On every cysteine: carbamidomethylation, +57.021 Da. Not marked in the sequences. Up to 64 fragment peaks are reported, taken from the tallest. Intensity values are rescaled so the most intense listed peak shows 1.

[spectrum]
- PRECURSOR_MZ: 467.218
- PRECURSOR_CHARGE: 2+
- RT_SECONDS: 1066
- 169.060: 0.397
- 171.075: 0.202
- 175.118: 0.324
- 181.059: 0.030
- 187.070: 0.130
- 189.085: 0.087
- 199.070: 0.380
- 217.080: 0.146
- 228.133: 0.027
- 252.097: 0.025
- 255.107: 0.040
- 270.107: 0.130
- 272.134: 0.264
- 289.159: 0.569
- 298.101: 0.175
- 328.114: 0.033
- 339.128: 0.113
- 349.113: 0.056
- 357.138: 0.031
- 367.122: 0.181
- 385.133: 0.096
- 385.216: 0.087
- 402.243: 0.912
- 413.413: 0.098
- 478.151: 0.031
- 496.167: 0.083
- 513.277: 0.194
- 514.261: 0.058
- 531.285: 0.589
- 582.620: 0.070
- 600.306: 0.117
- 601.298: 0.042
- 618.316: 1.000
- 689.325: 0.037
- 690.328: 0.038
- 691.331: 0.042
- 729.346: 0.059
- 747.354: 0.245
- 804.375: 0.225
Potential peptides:
  EGESELNR, probability 99%
Elemental formula: C36H60N12O17
Explained intensity: 83%
Bond coverage: 7 of 7
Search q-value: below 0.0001
Protein match: Cytoskeleton-associated protein 4 (Ckap4, Q8BMK4)
Location: 171-178
Species: Mus musculus
Peak identities:
175.12: y1
289.16: y2
402.24: y3
531.29: y4
618.32: y5
747.35: y6
804.38: y7
187.07: b2
272.13: y2-17
385.22: y3-17
513.28: y4-18
514.26: y4-17
600.31: y5-18
729.35: y6-18
169.06: b2-18
298.10: b3-18
385.13: b4-18
189.09: int. ES-28
199.07: int. ES-18
217.08: int. ES
228.13: int. LN

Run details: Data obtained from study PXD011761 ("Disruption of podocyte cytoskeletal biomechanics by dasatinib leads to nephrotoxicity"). Taxon: Mus musculus. Sample conditions: strain: conditionally immortalized mouse podocyte line; material: differentiated podocytes (cultured cells); treatment: dasatinib; dose: 2 µM; time: 1 h treatment; extract: phosphotyrosine immunoprecipitation, in-gel trypsin digest. The proteins had been digested by trypsin. These spectra were measured on Q Exactive.